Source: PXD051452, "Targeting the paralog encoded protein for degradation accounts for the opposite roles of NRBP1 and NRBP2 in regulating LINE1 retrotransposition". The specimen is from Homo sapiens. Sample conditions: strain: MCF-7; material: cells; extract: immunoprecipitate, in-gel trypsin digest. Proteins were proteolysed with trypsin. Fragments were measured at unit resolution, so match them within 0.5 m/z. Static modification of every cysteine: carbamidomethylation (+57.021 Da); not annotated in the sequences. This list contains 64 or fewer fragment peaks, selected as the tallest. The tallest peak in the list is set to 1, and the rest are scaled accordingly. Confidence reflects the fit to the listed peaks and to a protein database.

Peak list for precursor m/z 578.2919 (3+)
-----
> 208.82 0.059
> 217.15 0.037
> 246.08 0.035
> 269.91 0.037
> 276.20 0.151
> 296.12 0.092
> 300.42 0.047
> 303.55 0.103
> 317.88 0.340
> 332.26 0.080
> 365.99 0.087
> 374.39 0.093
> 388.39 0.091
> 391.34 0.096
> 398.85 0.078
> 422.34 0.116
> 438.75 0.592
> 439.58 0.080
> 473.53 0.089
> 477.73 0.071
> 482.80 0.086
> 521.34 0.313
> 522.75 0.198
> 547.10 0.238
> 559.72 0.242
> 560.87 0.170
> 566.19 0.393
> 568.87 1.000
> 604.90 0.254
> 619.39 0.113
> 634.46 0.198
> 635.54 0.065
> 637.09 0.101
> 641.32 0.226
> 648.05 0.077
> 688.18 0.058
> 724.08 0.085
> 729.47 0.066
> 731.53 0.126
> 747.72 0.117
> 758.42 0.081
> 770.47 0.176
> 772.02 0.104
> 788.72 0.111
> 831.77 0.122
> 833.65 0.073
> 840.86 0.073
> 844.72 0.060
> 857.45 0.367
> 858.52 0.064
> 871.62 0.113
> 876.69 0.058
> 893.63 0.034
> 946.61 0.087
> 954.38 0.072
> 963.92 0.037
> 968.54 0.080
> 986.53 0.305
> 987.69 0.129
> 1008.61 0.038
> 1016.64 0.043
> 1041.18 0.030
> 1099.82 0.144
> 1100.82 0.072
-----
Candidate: LRNHLLESEDSYTR
Assignment confidence: confident, 99%
PTMs: none; Molecular formula: C73H117N23O26; Precursor mass error: -0.1 ppm; Bond coverage: 8 of 13; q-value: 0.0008; Residues whose order the peaks leave open: L1-H4, D10-S11, T13-R14
Annotation:
y2	276.20
b5^2	317.88
b6^2	374.39
y3-17	422.34
b7^2	438.75
b8-18^2	473.53
b4	521.34
b9^2	547.10
b5	634.46
b5 M+1	635.54
y5	641.32
b11^2	648.05
y6	770.47
y7	857.45
y7 M+1	858.52
b7	876.69
b8-17	946.61
y8-18	968.54
y8	986.53
y8 M+1	987.69